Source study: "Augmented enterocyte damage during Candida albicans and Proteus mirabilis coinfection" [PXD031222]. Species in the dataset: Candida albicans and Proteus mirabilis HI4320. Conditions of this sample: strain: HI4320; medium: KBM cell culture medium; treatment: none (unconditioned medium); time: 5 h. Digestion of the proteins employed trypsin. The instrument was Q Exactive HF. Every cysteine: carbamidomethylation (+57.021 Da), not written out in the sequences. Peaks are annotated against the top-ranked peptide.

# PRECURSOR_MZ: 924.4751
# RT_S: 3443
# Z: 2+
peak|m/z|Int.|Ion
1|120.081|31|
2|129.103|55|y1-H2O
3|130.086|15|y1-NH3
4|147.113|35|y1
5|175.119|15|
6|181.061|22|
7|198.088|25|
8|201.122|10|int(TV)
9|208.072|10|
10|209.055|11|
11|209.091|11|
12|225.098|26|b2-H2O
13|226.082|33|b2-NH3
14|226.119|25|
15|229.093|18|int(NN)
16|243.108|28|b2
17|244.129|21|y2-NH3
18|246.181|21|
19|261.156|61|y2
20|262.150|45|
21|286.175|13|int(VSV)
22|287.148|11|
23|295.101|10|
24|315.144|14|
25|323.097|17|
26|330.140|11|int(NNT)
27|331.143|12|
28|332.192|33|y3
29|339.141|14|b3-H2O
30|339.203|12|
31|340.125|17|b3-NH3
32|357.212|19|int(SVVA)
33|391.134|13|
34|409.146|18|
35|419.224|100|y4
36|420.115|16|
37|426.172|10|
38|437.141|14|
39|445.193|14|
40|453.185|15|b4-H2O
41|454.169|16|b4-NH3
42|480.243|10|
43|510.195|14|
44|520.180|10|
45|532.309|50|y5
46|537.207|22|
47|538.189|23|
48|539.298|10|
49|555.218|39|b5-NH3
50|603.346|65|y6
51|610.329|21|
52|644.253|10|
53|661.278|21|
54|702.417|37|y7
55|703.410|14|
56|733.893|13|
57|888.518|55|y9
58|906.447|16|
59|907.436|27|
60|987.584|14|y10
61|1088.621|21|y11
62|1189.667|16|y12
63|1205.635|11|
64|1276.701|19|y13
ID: QNNNTSTTVSVVALSANK
Posterior probability: 0.99
Modified residues: none | Theoretical neutral mass: 1846.9385 Da | Intensity explained: 59% | Precursor neutral mass: 1846.936 Da | Order taken from the database: Q1-N2, N3-T5, S10-V11